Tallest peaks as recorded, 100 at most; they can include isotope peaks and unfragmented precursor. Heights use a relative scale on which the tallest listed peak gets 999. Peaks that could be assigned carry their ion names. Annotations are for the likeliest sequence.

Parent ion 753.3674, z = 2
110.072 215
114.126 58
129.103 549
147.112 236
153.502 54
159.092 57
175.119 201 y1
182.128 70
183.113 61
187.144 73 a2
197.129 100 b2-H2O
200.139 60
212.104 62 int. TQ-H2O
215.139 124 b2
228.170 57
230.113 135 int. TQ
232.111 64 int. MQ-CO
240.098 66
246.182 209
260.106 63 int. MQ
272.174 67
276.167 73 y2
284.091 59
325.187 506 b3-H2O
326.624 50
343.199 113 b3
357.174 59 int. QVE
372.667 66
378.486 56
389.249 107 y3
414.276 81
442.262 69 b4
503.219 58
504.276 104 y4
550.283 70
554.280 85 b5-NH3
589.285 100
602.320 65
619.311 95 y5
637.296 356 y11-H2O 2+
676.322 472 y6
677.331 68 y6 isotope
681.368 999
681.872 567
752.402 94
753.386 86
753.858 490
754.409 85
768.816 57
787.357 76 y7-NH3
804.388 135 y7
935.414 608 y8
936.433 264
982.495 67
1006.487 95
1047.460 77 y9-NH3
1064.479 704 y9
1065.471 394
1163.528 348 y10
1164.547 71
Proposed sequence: LTQVEMQGDDITR, 99%
Modifications: none
Elemental formula: C61H104N18O24S
Mass error: +0.7 ppm
Matched intensity: 46%
Bond coverage: 11 of 12
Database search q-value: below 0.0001
From protein: Uncharacterized protein (NEMVEDRAFT_v1g190388, A7SJC7)

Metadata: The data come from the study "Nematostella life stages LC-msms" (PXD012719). Organism(s): Nematostella vectensis. Digestion was done with trypsin. Fragmentation by HCD; spectra measured on Q Exactive.